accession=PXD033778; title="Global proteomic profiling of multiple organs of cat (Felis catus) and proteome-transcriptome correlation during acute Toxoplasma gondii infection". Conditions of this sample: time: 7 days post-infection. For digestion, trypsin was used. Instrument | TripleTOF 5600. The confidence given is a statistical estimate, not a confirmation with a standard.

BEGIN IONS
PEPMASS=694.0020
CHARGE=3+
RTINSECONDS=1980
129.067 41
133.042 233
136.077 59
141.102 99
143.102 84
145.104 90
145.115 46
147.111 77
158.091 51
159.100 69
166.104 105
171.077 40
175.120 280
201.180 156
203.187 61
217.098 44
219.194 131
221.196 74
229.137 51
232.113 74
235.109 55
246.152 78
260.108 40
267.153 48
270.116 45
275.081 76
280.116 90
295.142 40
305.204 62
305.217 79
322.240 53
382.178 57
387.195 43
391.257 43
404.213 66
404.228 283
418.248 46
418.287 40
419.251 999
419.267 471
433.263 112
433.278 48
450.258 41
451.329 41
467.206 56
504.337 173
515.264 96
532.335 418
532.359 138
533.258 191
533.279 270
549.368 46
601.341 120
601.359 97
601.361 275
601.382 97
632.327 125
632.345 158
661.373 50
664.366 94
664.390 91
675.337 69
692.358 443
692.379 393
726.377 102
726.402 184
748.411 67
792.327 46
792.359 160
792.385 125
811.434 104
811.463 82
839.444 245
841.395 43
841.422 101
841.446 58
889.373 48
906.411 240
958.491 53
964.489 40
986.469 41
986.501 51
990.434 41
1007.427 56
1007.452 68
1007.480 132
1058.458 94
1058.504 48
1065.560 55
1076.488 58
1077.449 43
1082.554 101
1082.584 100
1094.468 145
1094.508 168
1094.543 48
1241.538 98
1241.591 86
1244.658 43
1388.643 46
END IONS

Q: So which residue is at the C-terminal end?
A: Arginine, i.e. R.

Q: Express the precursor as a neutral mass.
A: Subtract 1.00728 from the m/z and multiply the result by 3: 2078.984 Da.

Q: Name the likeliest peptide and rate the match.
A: [+304.2054]-NIC[+57.0215]FFSTNC[+57.0215]VEGTAR 99%

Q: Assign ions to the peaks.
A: 419.251 [b1] | 532.335 [b2] | 692.379 [b3] | 404.228 [y4] | 175.120 [y1] | 839.444 [b4] | 906.411 [y8] | 133.042 [imm C(cam)] | 533.258 [y5] | 504.337 [a2] | 1094.508 [y10] | 792.359 [y7] | 632.345 [y6] | 1241.538 [y11] | 515.264 [y5-H2O] | 664.366 [a3] | 246.152 [y2] | 275.081 [internal NC[+57.0215]] | 675.337 [b3-NH3] | 1007.452 [y9] | 1076.488 [y10-H2O] | 382.178 [internal FFS] | 235.109 [internal FS] | 158.091 [y1-NH3] | 986.501 [b5] | 889.373 [y8-NH3] | 1388.643 [y12] | 217.098 [internal FS-H2O] | 391.257 [a1] | 387.195 [y4-NH3] | 1077.449 [y10-NH3] | 990.434 [y9-NH3] | 260.108 [internal C[+57.0215]V] | 295.142 [internal FF]